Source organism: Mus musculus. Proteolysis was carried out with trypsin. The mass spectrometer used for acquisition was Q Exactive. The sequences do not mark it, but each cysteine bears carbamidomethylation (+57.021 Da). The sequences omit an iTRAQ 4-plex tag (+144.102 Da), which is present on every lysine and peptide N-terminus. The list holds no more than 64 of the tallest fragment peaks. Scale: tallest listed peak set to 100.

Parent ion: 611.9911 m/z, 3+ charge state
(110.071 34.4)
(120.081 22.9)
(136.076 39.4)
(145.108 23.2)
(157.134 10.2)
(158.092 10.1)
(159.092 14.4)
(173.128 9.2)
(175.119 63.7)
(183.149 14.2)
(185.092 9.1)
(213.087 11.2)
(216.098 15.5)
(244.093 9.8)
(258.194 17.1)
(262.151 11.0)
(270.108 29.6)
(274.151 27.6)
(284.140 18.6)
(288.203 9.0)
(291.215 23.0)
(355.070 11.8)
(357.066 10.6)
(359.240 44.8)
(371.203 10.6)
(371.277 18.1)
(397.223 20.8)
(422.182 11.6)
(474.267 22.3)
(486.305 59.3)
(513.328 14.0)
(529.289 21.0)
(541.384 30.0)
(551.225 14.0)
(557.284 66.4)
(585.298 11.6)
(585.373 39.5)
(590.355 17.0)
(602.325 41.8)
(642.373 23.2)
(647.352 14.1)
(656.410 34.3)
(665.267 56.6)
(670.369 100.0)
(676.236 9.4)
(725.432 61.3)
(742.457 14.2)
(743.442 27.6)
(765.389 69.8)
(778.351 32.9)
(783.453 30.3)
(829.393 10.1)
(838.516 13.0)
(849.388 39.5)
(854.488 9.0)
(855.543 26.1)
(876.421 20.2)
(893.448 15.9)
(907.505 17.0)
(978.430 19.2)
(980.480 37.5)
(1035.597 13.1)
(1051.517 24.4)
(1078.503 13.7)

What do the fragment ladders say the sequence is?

Precursor m/z = 611.9911, charge = 3+, neutral mass = 1832.951 Da.

y series, C-terminal residue first, counted from water plus a proton (19.018):
y1 175.119: +156.101 = R
y2 262.151: +87.032 = S
y3 422.182: +160.031 = C(+57.02)
y4 551.225: +129.043 = E
y5 665.267: +114.042 = N
y6 778.351: +113.084 = L/I
y7 849.388: +71.037 = A
y8 978.430: +129.042 = E
Going from the last y ion to the whole peptide (MH+): 855.53 = a stretch that the mass alone does not identify

b ladder from the N-terminus, baseline proton = 1.007:
b1 258.194: +257.187 = L/I with the terminal +144.10
b2 371.277: +113.083 = L/I
b3 486.305: +115.028 = D
b4 585.373: +99.068 = V
b5 656.410: +71.037 = A
b6 743.442: +87.032 = S

Given the precursor mass, the b ion at 743.442 and the y ion at 978.430 break bonds that are 113.09 apart: L/I

The matching peptide is ILDVASLEALNECSR; 1832.942 Da is its calculated mass. Note that the steps do not separate L from I.

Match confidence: 0.90
Identified fragments: y1 at 175.119, y2 at 262.151, y3 at 422.182, y4 at 551.225, y5 at 665.267, y6 at 778.351, y7 at 849.388, y8 at 978.430, b1 at 258.194, b2 at 371.277, b3 at 486.305, b4 at 585.373, b5 at 656.410, b6 at 743.442, y1-NH3 at 158.092, b6-H2O at 725.432, b7-H2O at 838.516, intact tag at 145.108
Likely interfering peptide: EPWLLASQYQDAIR, charge 3, m/z 611.99; its peaks: y2 at 288.203, y3 at 359.240, b2 at 371.203, y4 at 474.267, b3 at 557.284, y5 at 602.325, b4 at 670.369, y6 at 765.389, b5 at 783.453, b6 at 854.488, y7 at 893.448, y8 at 980.480, y9 at 1051.517